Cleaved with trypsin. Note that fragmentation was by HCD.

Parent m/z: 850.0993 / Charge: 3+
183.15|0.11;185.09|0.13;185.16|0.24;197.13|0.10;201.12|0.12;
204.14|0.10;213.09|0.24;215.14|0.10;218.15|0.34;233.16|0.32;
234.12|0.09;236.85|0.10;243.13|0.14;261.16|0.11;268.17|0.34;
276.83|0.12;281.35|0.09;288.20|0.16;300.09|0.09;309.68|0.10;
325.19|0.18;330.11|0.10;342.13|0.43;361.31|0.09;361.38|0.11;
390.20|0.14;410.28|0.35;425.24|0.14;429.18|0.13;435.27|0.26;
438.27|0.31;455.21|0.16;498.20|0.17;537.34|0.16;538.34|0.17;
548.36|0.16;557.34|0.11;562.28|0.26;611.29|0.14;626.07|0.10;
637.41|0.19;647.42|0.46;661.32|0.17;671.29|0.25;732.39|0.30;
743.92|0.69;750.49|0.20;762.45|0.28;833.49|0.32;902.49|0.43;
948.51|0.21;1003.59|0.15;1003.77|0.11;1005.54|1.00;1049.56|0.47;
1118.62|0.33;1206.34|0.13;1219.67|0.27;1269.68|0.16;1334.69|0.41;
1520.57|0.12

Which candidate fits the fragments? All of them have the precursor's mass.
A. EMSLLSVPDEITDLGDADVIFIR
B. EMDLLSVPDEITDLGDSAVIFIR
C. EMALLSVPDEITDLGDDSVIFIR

Selected: A, EMSLLSVPDEITDLGDADVIFIR.

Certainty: 0.99
Peak identities: y(2) = 288.20, b(3)-18 = 330.11, int(PDE) = 342.13, y(3) = 435.27, int(PDEI) = 455.21, y(4) = 548.36, y(5) = 647.42, b(6) = 661.32, int(PDEITD) = 671.29, y(6) = 762.45, y(7) = 833.49, y(8) = 948.51, y(9) = 1005.54, y(10) = 1118.62, y(12) = 1334.69